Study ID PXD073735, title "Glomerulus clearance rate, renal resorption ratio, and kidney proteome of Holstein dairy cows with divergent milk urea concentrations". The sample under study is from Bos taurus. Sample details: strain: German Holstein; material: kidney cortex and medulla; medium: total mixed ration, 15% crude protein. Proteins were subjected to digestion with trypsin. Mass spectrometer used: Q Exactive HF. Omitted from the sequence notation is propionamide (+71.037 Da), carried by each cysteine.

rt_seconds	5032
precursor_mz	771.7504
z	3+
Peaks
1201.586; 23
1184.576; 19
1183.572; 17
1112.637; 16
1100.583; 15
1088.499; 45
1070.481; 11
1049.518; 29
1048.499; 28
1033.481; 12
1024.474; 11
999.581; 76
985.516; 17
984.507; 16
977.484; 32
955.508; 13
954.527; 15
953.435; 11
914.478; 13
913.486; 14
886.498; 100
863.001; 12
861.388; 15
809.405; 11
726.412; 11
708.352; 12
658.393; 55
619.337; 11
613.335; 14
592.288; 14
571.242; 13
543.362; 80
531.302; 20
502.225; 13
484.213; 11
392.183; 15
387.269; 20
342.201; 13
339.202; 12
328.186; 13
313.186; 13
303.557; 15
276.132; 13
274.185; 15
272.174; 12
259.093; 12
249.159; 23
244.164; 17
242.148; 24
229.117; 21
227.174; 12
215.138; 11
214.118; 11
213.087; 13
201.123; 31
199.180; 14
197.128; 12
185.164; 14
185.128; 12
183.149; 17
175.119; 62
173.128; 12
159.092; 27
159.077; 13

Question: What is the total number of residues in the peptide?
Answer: Length: 23 residues.

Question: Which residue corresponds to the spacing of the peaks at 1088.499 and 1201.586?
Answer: The gap is 113.087, which matches leucine or isoleucine (L/I), residue mass 113.084.

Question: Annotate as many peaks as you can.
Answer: y1 at 175.119; y2 at 274.185; y3 at 387.269; y5 at 543.362; y6 at 658.393; y8 at 886.498; y9 at 999.581; y16 2+ at 863.001; b2 at 159.077; b6 at 502.225; b12 at 1088.499; b13 at 1201.586; b6-H2O at 484.213; b7-H2O at 571.242; b12-H2O at 1070.481; b13-H2O at 1183.572; internal LL-CO at 199.180; internal LD-CO at 201.123; internal LL at 227.174; internal LD at 229.117; internal LLD at 342.201; internal PPTFGL at 613.335; b13-H2O isotope at 1184.576

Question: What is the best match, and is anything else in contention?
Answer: ASGGTQSPPTFGLLLDIDGVLVR [99%]

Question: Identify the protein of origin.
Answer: Haloacid dehalogenase-like hydrolase domain-containing 5 (HDHD5, F1N6K5), residues 32 to 54; it is shared, with other genes numbering 1.

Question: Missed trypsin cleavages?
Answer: Missed cleavages: none.

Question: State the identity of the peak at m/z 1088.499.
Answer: At m/z 1088.499 the ion is b12, which denotes the first 12 residues (ASGGTQSPPTFG), charge 1+.

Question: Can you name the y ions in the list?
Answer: y1, y2, y3, y5, y6, y8, y9 and y16.